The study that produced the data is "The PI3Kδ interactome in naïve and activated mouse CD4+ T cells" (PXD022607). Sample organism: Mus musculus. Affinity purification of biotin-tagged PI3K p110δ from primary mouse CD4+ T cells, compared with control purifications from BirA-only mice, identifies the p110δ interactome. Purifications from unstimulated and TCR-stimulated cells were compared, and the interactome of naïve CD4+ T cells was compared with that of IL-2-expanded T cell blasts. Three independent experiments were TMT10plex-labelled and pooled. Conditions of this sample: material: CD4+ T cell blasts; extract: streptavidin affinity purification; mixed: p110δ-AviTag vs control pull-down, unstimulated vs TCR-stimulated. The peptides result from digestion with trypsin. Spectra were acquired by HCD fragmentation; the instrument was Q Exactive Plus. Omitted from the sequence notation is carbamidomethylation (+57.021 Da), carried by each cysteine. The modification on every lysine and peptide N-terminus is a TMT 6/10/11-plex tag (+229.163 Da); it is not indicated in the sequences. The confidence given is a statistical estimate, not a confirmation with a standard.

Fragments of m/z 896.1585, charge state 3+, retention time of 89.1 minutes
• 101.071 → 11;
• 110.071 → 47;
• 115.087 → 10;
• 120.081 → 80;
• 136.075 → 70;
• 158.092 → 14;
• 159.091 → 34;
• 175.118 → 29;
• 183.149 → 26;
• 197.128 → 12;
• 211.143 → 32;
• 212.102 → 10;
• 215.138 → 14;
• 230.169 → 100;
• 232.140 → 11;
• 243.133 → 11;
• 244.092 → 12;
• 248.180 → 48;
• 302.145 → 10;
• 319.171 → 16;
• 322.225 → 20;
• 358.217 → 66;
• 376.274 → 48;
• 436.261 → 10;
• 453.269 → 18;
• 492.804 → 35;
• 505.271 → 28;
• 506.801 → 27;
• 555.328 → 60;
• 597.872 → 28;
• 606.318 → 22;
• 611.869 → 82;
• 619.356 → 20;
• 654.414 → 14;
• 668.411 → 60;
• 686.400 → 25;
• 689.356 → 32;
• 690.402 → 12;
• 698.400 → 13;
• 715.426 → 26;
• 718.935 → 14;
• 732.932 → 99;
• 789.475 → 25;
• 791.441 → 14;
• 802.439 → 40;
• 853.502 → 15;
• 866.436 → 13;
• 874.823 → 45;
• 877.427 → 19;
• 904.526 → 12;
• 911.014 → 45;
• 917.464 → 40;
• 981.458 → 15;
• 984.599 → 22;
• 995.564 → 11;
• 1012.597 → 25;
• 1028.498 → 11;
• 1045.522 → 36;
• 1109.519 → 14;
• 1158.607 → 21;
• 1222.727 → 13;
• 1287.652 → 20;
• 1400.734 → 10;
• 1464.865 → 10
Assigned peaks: 101.07 (immonium Q), 158.09 (y1-NH3), 175.12 (y1), 183.15 (internal-LP-CO), 211.14 (internal-LP), 215.14 (internal-LE-CO), 230.17 (intact tag), 232.14 (y2), 243.13 (internal-LE), 244.09 (internal-QD), 302.15 (y3-NH3), 319.17 (y3), 358.22 (b4^2), 453.27 (internal-PLLE), 505.27 (y5), 506.80 (b7^2), 555.33 (b8^2), 606.32 (y6), 611.87 (b9^2), 668.41 (b10^2), 689.36 (y7-CH4SO), 698.40 (b4-NH3), 715.43 (b4), 732.93 (b11^2), 789.48 (b12^2), 802.44 (y8-CH4SO), 853.50 (b13^2), 866.44 (y8), 874.82 (precursor-CH4SO^3), 911.01 (b14^2), 917.46 (y9-CH4SO), 981.46 (y9), 984.60 (a7), 995.56 (b7-NH3), 1012.60 (b7), 1045.52 (y10-CH4SO), 1109.52 (y10), 1158.61 (y11-CH4SO), 1222.73 (b9), 1287.65 (y12-CH4SO), 1400.73 (y13-CH4SO), 1464.87 (b11)
Likeliest peptide: TLRDPSLPLLELQDIM[Oxidation]TSVSGR
P(correct): 0.99
Calculated monoisotopic mass: 2685.4574 Da; Bonds covered: 14 of 21; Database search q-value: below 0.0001; Protein: Acetyl-CoA carboxylase 1 (Acaca, Q5SWU9); Stretches of unproven order: T1-D4, P5-L7, I15-M16, S18-V19